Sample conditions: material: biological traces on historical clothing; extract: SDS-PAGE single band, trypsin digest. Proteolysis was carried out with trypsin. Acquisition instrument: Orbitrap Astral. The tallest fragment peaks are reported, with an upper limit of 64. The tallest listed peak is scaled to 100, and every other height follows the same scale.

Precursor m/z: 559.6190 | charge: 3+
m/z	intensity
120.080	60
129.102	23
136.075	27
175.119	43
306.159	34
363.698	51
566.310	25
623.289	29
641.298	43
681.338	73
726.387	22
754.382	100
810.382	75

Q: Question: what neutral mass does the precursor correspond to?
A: Evaluating 3 × (m/z − 1.00728) gives 1675.835 Da.

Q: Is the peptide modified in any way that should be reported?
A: None to report.

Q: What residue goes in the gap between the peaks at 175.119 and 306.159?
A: The separation is 131.040, consistent with methionine (M) at residue mass 131.040.

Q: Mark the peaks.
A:
175.119,y1 +R
306.159,y2 +M
566.310,y4 +FI
681.338,y5 +D
810.382,y6 +E
641.298,b7
754.382,b8 +L
623.289,b7-H2O
726.387,a8
120.080,Imm-F

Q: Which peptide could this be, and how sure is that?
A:
* AGDRGPSLLEDFIMR 99%

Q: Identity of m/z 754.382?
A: m/z 754.382 is labelled b8, which refers to the first 8 residues (AGDRGPSL), charge 1+.

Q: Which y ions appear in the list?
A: y1, y2, y4, y5 and y6.